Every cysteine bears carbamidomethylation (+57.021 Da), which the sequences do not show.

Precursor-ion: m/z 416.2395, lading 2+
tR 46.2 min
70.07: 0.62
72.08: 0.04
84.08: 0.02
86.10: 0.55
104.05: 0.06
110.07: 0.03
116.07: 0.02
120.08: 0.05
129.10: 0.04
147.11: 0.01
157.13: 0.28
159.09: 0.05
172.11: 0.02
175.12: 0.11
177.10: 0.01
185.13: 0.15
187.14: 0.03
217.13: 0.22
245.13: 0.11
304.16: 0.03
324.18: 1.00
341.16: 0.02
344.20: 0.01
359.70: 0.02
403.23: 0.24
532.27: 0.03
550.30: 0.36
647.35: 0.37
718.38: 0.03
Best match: LAPFVER
Conf.: 99%
Modified residues: none; Elemental formula: C39H62N10O10; Calculated mass: 830.4650 Da; Share of listed intensity explained: 93%; Precursor neutral mass: 830.464 Da; Order not fixed by the main ion series: none
Assigned peaks: {"y1": 175.12, "y2": 304.16, "y3": 403.23, "y4": 550.30, "y5": 647.35, "y5^2": 324.18, "y6": 718.38, "y6^2": 359.70, "b2": 185.13, "a2": 157.13, "PF-CO internal": 217.13, "PF internal": 245.13, "PFV internal": 344.20, "imm(P)": 70.07, "imm(V)": 72.08, "imm(L/I)": 86.10, "imm(F)": 120.08}

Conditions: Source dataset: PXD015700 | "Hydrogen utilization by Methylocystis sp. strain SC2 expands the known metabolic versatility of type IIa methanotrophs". Source species: Methylocystis hydrogenophila. Sample details: strain: SC2; material: cells. Protein digestion was performed with trypsin. Note that the instrument was Q Exactive.